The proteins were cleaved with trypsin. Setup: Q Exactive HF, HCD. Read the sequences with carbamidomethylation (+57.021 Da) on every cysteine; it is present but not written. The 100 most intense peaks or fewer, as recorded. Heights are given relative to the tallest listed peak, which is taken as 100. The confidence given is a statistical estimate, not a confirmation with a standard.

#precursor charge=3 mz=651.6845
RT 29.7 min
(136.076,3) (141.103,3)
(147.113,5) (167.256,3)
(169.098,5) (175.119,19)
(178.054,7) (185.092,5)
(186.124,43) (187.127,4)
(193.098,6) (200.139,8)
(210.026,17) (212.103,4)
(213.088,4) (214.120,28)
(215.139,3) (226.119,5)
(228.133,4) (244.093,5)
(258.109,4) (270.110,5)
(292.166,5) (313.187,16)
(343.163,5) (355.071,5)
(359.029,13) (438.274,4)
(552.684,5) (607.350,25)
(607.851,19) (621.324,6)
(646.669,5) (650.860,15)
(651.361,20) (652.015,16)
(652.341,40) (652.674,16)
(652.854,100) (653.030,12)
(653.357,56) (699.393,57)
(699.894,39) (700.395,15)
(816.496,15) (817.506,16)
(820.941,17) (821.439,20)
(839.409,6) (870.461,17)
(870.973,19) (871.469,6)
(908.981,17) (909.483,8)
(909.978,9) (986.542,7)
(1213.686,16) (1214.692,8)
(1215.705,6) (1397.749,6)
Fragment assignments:
  175.119 y1 +R
  816.496 y7
  1213.686 y11
  607.350 y11++
  699.393 y13++ +PS
  820.941 y16++ +AGD
  870.461 y17++ +V
  214.120 b2 +NV
  313.187 b3 +V
  200.139 y3-NH3++
  186.124 a2
  185.092 internal PS
  213.088 internal DP
  215.139 internal TL
  228.133 internal VAG
  244.093 internal AGD
  270.110 internal GDP
  343.163 internal VAGD
  187.127 a2 isotope
  607.851 y11++ isotope
  699.894 y13++ isotope
  700.395 y13++ 2nd isotope
  817.506 y7 isotope
  821.439 y16++ isotope
  1214.692 y11 isotope
  1215.705 y11 2nd isotope
Sequences that fit:
1. NVVAGDPSPDGKGTLEIKR (0.90)
Mods: none
Elemental formula: C83H141N25O29
Explained intensity: 48%
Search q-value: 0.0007
Observed mass: 1952.032 Da
Order not shown by the fragments: N1-V2, A4-D6, P7-S8, P9-K12, G13-K18